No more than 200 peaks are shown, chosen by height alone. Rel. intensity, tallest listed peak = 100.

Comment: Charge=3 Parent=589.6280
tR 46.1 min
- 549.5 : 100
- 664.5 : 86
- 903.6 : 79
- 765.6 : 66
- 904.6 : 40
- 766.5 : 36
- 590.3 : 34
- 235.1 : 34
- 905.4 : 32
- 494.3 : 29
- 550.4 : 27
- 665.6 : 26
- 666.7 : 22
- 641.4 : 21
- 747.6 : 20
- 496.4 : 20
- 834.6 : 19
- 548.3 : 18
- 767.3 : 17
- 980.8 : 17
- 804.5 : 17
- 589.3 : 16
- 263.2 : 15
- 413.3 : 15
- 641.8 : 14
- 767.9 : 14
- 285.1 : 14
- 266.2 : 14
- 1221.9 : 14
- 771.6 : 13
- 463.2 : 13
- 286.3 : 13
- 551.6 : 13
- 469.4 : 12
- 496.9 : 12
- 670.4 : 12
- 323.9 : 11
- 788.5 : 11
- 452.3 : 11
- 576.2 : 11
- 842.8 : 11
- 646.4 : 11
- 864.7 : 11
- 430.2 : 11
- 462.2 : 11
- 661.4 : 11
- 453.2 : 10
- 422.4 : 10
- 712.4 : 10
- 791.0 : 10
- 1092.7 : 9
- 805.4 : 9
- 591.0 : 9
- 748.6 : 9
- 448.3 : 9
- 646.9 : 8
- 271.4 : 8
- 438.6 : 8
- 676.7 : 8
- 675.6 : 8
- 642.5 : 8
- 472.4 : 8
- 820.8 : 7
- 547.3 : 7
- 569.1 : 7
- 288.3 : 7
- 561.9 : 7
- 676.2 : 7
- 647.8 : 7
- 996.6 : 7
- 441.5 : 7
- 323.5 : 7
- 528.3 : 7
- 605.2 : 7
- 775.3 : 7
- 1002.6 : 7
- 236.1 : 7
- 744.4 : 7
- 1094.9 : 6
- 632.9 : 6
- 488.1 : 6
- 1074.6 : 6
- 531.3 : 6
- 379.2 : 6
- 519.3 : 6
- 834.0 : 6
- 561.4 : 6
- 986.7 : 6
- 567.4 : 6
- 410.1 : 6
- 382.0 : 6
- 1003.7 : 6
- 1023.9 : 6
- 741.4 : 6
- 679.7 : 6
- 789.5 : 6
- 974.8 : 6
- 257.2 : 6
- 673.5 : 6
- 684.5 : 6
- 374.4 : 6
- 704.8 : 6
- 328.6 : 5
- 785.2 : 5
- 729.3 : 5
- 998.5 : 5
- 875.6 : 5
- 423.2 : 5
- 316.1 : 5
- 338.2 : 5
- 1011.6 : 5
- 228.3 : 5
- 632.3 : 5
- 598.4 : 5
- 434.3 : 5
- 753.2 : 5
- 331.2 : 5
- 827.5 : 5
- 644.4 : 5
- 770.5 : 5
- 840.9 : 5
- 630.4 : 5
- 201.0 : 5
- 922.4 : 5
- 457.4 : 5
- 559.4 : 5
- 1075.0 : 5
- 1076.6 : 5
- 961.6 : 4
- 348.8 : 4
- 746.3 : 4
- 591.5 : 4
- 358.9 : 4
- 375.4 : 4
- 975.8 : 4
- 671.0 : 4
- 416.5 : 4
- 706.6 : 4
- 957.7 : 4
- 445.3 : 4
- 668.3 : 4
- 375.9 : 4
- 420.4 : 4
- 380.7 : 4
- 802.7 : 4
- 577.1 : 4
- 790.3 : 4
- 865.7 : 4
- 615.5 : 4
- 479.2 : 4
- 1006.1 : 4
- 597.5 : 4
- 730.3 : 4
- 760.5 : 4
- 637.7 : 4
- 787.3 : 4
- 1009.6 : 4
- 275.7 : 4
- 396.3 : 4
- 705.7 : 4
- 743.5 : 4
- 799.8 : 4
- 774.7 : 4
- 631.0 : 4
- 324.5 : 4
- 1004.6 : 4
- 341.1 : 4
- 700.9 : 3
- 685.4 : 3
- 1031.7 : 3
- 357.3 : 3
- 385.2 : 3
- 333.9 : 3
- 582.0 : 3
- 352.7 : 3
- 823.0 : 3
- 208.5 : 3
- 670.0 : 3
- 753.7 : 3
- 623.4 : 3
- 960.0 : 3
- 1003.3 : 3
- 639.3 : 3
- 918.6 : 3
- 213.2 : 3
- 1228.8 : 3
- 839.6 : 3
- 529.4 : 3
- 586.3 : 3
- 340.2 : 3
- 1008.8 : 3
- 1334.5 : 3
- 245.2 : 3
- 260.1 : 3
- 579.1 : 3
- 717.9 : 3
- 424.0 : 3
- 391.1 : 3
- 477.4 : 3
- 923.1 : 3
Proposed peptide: VYFHQLDVTDSSSIR
Match probability: 99%
Molecular formula: C78H119N21O26
Monoisotopic mass: 1765.8635 Da
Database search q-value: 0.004
Observed mass: 1765.862 Da
Ion assignments: 263.2: b(2), 452.3: b(7)++, 549.5: y(5), 550.4: y(5) M+1, 664.5: y(6), 665.6: y(6) M+1, 675.6: b(5), 765.6: y(7), 766.5: y(7) M+1, 771.6: b(6)-NH3, 834.6: y(14)++, 864.7: y(8), 865.7: y(8) M+1, 903.6: b(7), 904.6: b(7) M+1, 1002.6: b(8), 1092.7: y(10)

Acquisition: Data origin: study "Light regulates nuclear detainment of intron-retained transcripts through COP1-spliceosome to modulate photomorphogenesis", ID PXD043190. The sample was taken from Arabidopsis thaliana. Sample details: genotype: DCS4 overexpression (Flag tag); treatment: immunoprecipitation bait DCS4 (Flag tag). The digestion used trypsin. For these measurements the instrument was Orbitrap Fusion and fragmentation was done by HCD. Expect fragment mass errors of up to 0.5 m/z.